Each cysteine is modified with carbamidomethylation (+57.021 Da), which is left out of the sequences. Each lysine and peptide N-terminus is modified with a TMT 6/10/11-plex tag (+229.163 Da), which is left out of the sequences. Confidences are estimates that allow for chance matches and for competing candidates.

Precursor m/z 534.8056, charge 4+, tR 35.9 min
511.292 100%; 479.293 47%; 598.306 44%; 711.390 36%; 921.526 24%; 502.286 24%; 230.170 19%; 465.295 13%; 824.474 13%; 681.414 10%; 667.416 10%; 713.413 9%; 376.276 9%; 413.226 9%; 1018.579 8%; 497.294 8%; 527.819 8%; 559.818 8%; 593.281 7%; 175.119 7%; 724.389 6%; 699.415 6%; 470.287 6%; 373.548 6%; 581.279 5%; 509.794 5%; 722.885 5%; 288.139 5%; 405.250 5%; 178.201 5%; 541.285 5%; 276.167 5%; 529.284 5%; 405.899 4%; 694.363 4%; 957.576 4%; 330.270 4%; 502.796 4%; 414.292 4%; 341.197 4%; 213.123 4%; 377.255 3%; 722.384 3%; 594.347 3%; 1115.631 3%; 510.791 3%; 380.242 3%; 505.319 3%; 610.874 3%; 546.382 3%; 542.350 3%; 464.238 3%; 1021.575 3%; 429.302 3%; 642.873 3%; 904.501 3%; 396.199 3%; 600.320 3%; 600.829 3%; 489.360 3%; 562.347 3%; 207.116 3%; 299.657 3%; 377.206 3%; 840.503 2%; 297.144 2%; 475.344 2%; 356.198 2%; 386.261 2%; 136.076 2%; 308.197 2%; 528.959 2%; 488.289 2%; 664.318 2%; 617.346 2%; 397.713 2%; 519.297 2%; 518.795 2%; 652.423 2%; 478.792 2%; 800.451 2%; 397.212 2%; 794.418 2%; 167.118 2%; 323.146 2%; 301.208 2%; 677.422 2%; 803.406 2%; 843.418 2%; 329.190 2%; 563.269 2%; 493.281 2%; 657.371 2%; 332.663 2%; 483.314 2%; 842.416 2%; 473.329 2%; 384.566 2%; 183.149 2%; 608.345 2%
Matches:
#1 M[Oxidation]SEAKPPPLLGQHTR	99%
PTMs: oxidation on M1; Elemental formula: C88[13C]8H160N24[15N]2O26S; Calculated mass: 2135.1927 Da; Error: +0.3 ppm; Source protein: Succinyl-CoA:glutarate CoA-transferase (Sugct, Q7TNE1); Residues: 393-407; Organism: Mus musculus; Observed mass: 2135.193 Da; Order not shown by the fragments: none
Annotated peaks: 175.12 -> y1; 276.17 -> y2; 413.23 -> y3; 207.12 -> y3^2+; 541.29 -> y4; 598.31 -> y5; 299.66 -> y5^2+; 711.39 -> y6; 356.20 -> y6^2+; 824.47 -> y7; 921.53 -> y8; 1018.58 -> y9; 509.79 -> y9^2+; 1115.63 -> y10; 377.21 -> b1; 464.24 -> b2; 593.28 -> b3; 664.32 -> b4; 1021.58 -> b5; 511.29 -> b5^2+; 559.82 -> b6^2+; 608.35 -> b7^2+; 713.41 -> b9^2+; 396.20 -> y3-NH3; 581.28 -> y5-NH3; 694.36 -> y6-NH3; 904.50 -> y8-NH3; 529.28 -> b3-CH4SO; 600.32 -> b4-CH4SO; 957.58 -> b5-CH4SO; 502.29 -> b5-H2O^2+; 308.20 -> internal PPL; 323.15 -> internal GQH; 405.25 -> internal PPPL; 429.30 -> internal AK; 230.17 -> tag ion

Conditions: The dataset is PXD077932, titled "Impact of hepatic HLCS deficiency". Biological source: Mus musculus. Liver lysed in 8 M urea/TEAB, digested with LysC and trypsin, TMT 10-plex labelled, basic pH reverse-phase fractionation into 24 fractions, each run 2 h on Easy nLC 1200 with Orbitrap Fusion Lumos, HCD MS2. Recorded for this sample: run type: fraction series; material: liver; genotype: Hlcs floxed; time: 24 h fasted; tmt mix: eGFP-injected control and iCre-injected Hlcs liver knockout; fraction: 6. Enzymatic digestion was performed using trypsin. Instrument: Orbitrap Fusion Lumos (fragmentation by HCD).